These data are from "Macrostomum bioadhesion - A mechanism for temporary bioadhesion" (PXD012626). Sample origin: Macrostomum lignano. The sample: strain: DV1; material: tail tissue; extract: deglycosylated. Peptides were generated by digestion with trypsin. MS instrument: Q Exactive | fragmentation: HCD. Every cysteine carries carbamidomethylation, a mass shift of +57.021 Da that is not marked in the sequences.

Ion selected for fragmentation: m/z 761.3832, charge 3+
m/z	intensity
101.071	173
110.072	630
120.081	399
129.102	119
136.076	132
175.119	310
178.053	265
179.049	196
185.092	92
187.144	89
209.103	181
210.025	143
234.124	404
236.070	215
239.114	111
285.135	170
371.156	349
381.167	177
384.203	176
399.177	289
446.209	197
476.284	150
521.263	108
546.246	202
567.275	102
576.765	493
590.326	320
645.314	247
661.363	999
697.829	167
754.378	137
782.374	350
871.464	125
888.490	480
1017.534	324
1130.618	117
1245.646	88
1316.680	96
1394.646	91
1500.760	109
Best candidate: NFHFVHPSADLEQVANSTIR - very strong
Mods: none
Calculated monoisotopic mass: 2281.1240 Da
Error: +1.7 ppm
Intensity explained: 82%
Cleavages seen: 13 of 19
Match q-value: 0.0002
Stretches of unproven order: N1-H3, P7-S8, Q13-V14, S17-I19
Fragment matches:
175.119,y1
476.284,y4
590.326,y5
661.363,y6
888.490,y8
1017.534,y9
1130.618,y10
1245.646,y11
1316.680,y12
1500.760,y14
399.177,b3
546.246,b4
645.314,b5
782.374,b6
576.765,b10(2+)
1394.646,b12
697.829,b12(2+)
871.464,y8-17
381.167,b3-18
234.124,a2
754.378,a6
185.092,internal PS
285.135,internal FH
371.156,internal PSAD
384.203,internal HFV
521.263,internal HFVH
101.071,imm Q
110.072,imm H
120.081,imm F